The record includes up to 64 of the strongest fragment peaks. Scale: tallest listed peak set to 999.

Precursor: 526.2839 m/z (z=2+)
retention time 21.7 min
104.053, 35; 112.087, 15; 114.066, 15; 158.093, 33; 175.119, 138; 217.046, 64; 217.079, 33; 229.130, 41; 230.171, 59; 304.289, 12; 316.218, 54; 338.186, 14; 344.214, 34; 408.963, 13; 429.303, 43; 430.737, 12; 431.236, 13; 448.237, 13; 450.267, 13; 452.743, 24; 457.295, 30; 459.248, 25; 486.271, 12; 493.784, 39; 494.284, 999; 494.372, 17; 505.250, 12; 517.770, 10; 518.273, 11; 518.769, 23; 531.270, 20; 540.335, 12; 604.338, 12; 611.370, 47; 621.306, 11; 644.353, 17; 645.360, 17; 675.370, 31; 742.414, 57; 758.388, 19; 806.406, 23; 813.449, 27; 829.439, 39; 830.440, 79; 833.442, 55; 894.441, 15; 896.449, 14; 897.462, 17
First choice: [+229.1629]-NLM[+15.9949]AMAR
Estimated probability: 0.99
Molecular formula: C40[13C]4H79N12[15N]O12S2
Share of listed intensity explained: 74%
Cleavages seen: 6 of 6
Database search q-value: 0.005
Species: Rattus norvegicus
Measured neutral mass: 1050.553 Da
Order not shown by the fragments: none
Peaks accounted for:
175.119 → y(1) +R
448.237 → y(4) +AMA
344.214 → b(1) +[+229.1629]-N
457.295 → b(2) +L
604.338 → b(3) +M[+15.9949]
675.370 → b(4) +A
806.406 → b(5) +M
158.093 → y(1)-NH3
229.130 → y(2)-NH3
531.270 → y(5)-CH4SO
644.353 → y(6)-CH4SO
540.335 → b(3)-CH4SO
611.370 → b(4)-CH4SO
742.414 → b(5)-CH4SO
813.449 → b(6)-CH4SO
316.218 → a(1)
429.303 → a(2)
494.284 → precursor-CH4SO++
517.770 → precursor-NH3++
104.053 → M immonium
112.087 → R-NH3 immonium
230.171 → whole tag
518.273 → precursor-NH3++ isotope

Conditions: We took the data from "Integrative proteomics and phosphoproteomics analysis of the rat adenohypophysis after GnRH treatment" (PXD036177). The sample derives from Rattus norvegicus. Sample conditions: material: adenohypophysis; multiplexed conditions: negative control and GnRH (gonadorelin) treated. The digest was prepared with trypsin. Mass spectrometer: Q Exactive HF. Fragmentation method: HCD.